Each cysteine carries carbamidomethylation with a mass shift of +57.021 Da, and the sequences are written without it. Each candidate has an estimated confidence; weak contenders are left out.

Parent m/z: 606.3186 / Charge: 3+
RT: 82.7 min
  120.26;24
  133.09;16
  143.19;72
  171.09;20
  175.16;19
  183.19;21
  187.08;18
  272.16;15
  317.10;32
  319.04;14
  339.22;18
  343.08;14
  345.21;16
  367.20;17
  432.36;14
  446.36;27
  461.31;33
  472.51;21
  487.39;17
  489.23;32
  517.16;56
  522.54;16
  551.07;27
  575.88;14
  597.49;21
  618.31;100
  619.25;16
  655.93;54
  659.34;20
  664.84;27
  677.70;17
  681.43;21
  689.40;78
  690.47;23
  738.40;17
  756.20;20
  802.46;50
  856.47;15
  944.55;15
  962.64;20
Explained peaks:
  618.31 y6
  689.40 y7
  143.19 a2
  517.16 y5
  655.93 y13-H2O(2+)
  802.46 y8
  317.10 y3
  489.23 b6
  664.84 y13(2+)
  446.36 y4
  120.26 F immonium
  690.47 y7+i
  681.43 b8-H2O
  171.09 b2
  962.64 y9
  756.20 b9
  175.16 y1
  738.40 y14(2+) or b9-H2O
  619.25 y6+i
  345.21 y7(2+)
Best candidate: GIGGGFPLGVCLATAEAAR
Certainty: 0.99
Runners-up: none found
Mods: only the fixed ones
Monoisotopic mass: 1815.9302 Da
Mass error: +2.1 ppm
Source protein: Acetylornithine aminotransferase (argD, A0A2N9AL58)
Taxon: Methylorubrum extorquens
Observed mass: 1815.934 Da

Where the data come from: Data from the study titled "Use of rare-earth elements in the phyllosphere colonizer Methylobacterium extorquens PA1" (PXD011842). The sample was prepared from Methylorubrum extorquens PA1. Sample conditions: strain: PA1; material: bacterial cells. Digestion protease: trypsin. Spectra from Orbitrap Fusion, fragmentation method HCD. MS2 resolution: low (0.5 m/z tolerance).